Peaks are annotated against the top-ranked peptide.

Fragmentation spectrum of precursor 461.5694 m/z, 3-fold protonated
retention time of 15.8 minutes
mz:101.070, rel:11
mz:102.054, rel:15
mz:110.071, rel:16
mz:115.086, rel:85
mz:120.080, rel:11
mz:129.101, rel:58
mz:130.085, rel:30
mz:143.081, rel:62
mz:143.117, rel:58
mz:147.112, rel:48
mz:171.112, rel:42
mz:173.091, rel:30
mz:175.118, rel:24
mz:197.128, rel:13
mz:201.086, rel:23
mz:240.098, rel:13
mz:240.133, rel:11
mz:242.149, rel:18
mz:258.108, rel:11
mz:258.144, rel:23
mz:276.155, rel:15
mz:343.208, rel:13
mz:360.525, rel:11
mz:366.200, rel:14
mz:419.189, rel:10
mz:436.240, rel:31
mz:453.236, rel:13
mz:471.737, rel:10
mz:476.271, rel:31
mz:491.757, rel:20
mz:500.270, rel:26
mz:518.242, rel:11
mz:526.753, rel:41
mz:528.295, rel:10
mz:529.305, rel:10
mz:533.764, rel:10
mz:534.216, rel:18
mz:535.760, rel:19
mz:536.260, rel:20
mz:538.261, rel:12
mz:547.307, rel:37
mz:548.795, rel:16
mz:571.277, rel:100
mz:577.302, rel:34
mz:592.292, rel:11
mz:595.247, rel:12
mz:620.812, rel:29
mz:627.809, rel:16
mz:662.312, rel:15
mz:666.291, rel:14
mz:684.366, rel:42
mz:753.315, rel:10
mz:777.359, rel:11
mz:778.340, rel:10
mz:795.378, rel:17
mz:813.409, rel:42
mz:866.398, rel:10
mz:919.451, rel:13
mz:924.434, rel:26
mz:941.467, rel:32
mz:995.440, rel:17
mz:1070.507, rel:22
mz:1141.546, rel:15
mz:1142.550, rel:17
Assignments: y1 +K at 147.11, y2 +E at 276.16, y4 +SL at 476.27, y5 +A at 547.31, y6 +H at 684.37, y7 +E at 813.41, y8 +Q at 941.47, y9 +E at 1070.51, y9(2+) at 535.76, y10 +A at 1141.55, y10(2+) at 571.28, y11(2+) +V at 620.81, b2 +AA at 143.08, b3 +V at 242.15, y1-18 at 129.10, y1-17 at 130.09, y2-18 at 258.14, y8-17 at 924.43, y9-18(2+) at 526.75, a2 at 115.09, internal AV-28 at 143.12, internal AV at 171.11, internal AE-28 at 173.09, internal AE at 201.09, internal EQ-18 at 240.10, internal EQ at 258.11, Imm-Q at 101.07, Imm-E at 102.05, Imm-H at 110.07, y9(2+)+i at 536.26, y10+i at 1142.55
Proposed sequence: AAVAEQEHASLEK
Probability: 99%
Alternatives: none found
Modifications: none; Protein match: N-acetylgalactosaminide beta-1,3-galactosyltransferase (TGME49_239752, S8FAQ9); Residues: 464-476; Species: Toxoplasma gondii; Order taken from the database: S10-L11

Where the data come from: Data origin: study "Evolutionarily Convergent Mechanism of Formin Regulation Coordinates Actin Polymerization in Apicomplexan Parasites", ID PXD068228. The analysed material came from Toxoplasma gondii ME49. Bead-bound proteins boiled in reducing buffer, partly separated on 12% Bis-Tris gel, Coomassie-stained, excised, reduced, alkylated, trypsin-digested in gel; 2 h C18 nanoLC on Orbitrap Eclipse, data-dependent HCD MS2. The sample: strain: ME49; extract: in-gel tryptic digest. The proteins had been digested by trypsin. The data come from Orbitrap Eclipse.